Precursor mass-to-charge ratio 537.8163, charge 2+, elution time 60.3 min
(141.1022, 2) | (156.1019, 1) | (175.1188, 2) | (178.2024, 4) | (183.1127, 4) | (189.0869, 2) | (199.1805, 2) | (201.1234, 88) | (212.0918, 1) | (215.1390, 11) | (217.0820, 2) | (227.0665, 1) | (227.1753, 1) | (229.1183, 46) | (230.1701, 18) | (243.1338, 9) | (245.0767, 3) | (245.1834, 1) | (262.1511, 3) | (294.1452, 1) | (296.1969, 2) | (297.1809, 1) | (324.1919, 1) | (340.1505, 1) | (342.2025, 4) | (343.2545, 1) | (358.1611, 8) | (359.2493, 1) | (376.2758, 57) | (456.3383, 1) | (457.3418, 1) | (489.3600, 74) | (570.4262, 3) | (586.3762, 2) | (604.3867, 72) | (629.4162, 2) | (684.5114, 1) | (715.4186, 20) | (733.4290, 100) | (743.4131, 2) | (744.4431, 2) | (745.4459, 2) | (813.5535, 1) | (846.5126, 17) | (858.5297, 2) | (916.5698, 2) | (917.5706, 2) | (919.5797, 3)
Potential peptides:
#1 DLIEDLK(tmt) [confident]
Error: +0.9 ppm
Share of listed intensity explained: 91%
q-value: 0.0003
Observed mass: 1073.618 Da
Ion assignments: 199.18 (internal LI-CO), 201.12 (a2), 215.14 (internal IE-CO), 217.08 (internal ED-CO), 227.07 (internal ED-H2O), 227.18 (internal LI), 229.12 (b2), 230.17 (whole tag), 243.13 (internal IE), 245.08 (internal ED), 324.19 (b3-H2O), 340.15 (internal IED-H2O), 342.20 (b3), 358.16 (internal IED), 359.25 (y1-NH3), 376.28 (y1), 489.36 (y2), 586.38 (y3-H2O), 604.39 (y3), 715.42 (y4-H2O), 733.43 (y4), 846.51 (y5)

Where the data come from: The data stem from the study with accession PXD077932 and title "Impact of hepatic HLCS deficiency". Sample from Mus musculus. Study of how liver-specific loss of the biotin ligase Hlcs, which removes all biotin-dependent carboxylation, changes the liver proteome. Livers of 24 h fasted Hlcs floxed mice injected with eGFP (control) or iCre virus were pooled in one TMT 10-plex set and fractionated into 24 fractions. Recorded for this sample: run type: fraction series; material: liver; genotype: Hlcs floxed; time: 24 h fasted; tmt mix: eGFP-injected control and iCre-injected Hlcs liver knockout; fraction: 10. Proteins were cut into peptides with trypsin. Instrument: Orbitrap Fusion Lumos; fragmentation: HCD.